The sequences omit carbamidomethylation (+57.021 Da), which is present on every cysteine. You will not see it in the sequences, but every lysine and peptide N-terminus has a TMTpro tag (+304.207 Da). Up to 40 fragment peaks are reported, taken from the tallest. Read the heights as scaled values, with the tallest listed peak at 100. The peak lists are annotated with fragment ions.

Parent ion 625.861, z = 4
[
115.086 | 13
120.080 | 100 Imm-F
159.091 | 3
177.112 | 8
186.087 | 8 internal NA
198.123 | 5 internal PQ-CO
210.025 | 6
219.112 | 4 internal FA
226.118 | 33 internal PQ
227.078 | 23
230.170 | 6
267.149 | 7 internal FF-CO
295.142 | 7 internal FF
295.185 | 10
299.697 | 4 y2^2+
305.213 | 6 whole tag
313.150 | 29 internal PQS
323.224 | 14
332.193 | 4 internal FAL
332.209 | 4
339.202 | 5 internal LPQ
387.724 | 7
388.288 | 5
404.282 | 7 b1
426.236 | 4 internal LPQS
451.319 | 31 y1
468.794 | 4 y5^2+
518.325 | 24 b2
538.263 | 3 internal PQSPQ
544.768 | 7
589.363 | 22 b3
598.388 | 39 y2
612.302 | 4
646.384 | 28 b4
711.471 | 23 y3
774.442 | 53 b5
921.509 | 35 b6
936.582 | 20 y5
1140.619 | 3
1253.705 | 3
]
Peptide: VNAGQFFALPQSPQLFK
Estimated confidence: very high
Could also be: none close
Modifications: only the fixed ones; Formula: C106[13C]14H184N24[15N]4O29; Calculated mass: 2499.4135 Da; Bond coverage: 10 of 16; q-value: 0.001; Residues the ladder does not order: F7-S12, P13-Q14

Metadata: The protease here was trypsin. Mass spectrometer: Orbitrap Exploris 480. The peak lists were processed by MaxQuant, which moves fragments of known charge to their 1+ m/z.